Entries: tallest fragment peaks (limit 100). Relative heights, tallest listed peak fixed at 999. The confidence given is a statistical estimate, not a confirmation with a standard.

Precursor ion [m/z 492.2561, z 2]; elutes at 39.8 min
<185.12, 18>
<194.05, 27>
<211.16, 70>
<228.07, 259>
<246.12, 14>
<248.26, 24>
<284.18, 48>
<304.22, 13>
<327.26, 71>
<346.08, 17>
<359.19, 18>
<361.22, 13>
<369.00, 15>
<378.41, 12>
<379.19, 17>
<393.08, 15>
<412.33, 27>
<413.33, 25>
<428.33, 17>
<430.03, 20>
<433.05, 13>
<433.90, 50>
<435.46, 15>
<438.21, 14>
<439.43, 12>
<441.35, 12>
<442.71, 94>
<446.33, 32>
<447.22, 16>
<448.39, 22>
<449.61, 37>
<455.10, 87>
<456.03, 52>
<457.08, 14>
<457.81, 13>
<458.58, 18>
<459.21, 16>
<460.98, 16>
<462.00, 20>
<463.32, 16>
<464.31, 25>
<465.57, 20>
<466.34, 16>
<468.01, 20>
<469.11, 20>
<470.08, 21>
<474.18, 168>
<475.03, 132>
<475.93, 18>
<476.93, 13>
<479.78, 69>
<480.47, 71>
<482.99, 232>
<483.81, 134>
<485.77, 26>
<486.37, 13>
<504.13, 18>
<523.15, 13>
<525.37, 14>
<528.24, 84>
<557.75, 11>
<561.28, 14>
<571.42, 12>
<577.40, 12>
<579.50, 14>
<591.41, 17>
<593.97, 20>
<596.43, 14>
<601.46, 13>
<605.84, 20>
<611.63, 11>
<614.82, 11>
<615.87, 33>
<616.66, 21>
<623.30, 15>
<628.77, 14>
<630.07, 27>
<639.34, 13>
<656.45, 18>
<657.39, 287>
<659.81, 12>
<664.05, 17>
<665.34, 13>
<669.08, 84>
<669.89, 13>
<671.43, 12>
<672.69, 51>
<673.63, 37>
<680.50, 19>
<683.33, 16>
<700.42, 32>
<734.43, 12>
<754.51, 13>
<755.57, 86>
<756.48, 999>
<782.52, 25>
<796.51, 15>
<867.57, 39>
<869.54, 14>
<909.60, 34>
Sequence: VQVEDEVR[Label:13C(6)15N(4)] (firm, 99%)
Modified residues: a heavy SILAC label on R8
Explained intensity: 48%
Bond coverage: 5 of 7
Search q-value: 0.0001
Neutral mass: 982.498 Da
Order not shown by the fragments: D5-E6, V7-R8
Annotation:
756.48 → y6
657.39 → y5
228.07 → b2
482.99 → precursor-H2O++
442.71 → y7++
528.24 → y4
327.26 → b3
211.16 → b2-NH3
284.18 → y2
700.42 → b6

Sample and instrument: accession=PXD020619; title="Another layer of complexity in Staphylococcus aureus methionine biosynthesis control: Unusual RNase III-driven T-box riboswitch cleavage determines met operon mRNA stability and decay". The biological material was derived from Staphylococcus aureus subsp. aureus str. Newman. For digestion, trypsin was used. Dissociation method: CID. Expect fragment mass errors of up to 0.5 m/z.